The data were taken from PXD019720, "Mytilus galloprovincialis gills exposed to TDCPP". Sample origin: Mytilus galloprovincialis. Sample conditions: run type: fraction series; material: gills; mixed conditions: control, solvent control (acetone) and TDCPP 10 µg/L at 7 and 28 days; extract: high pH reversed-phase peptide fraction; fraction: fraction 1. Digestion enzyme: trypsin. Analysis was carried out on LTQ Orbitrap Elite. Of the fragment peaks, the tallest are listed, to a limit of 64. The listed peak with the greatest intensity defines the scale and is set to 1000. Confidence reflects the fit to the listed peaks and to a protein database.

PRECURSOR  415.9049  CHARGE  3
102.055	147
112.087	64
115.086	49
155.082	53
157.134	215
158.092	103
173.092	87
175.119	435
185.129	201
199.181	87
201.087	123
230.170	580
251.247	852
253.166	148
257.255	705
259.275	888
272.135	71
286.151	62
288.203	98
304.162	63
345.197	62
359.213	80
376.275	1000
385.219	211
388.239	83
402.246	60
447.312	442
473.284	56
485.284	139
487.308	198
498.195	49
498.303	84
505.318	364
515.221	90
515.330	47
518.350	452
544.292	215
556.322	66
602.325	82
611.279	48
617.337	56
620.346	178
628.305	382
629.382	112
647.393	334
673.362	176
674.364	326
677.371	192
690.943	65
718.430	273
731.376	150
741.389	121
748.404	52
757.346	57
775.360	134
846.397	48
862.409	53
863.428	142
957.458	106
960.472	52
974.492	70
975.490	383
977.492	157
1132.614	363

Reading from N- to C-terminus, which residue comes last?
K, lysine.

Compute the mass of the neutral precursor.
From (m/z − 1.00728) × 3 we get 1244.693 Da.

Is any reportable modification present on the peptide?
Yes, this peptide has a TMT 6/10/11-plex tag on K8.

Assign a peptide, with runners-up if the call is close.
ILRDQDEK[TMT6plex]
Probability correct: 0.99

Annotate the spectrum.
y1 at 376.275; y2 at 505.318; y2 2+ at 253.166; y3 at 620.346; y4 at 748.404; y5 at 863.428; y7 at 1132.614; b4 at 498.303; b6 at 741.389; y2-H2O at 487.308; y4-NH3 at 731.376; y5-NH3 at 846.397; a2 at 199.181; internal LRD at 385.219; internal RDQD at 515.221; imm(E) at 102.055; imm(R-NH3) at 112.087; cleaved tag at 230.170

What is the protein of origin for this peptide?
Lupus La protein (MGAL_10B084019, A0A8B6G660), residues 361 to 368.

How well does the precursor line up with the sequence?
The computed m/z is 415.9049; the error is therefore +0.1 ppm.

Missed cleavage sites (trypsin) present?
Uncut after R3; total 1.

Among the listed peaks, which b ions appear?
b4 and b6.